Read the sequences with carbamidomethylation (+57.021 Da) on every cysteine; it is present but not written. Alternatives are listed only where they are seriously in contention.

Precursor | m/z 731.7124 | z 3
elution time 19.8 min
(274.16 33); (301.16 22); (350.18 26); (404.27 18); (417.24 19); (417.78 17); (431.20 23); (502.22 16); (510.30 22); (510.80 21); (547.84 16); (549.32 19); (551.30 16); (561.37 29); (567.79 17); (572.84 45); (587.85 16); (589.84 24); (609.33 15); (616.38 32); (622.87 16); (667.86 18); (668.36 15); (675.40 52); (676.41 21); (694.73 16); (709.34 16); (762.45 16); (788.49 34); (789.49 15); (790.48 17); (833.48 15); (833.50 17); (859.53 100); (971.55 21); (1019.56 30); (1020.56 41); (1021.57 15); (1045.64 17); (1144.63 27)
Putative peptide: RYEVLTAADWEAIDAQTIK
Probability correct: 0.90
Mods: none
Chemical formula: C98H153N25O32
Backbone bonds with an ion: 6 of 18
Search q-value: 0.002
Protein: Very long-chain fatty acid transport protein (FAT1, P38225)
Protein positions: 650-668
Protein's organism: Saccharomyces cerevisiae
Order not fixed by the main ion series: R1-T6, A8-D9, W10-E11, D14-K19
Fragment ions: b7^2 = 417.24, b3-18 = 431.20, b9^2 = 510.30, y10^2 = 587.85, b11^2 = 667.86, y6 = 675.40, y6 iso1 = 676.41, b6 = 762.45, y7 = 788.49, y7 iso1 = 789.49, b7 = 833.50, y8 = 859.53, y9-17 = 971.55, b9 = 1019.56

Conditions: Taxon: Saccharomyces cerevisiae. The sample: strain: BY4741; material: isolated vacuoles; genotype: vps35 deletion; time: stationary phase. Peptides were generated by digestion with trypsin. MS2 resolution: low (0.5 m/z tolerance).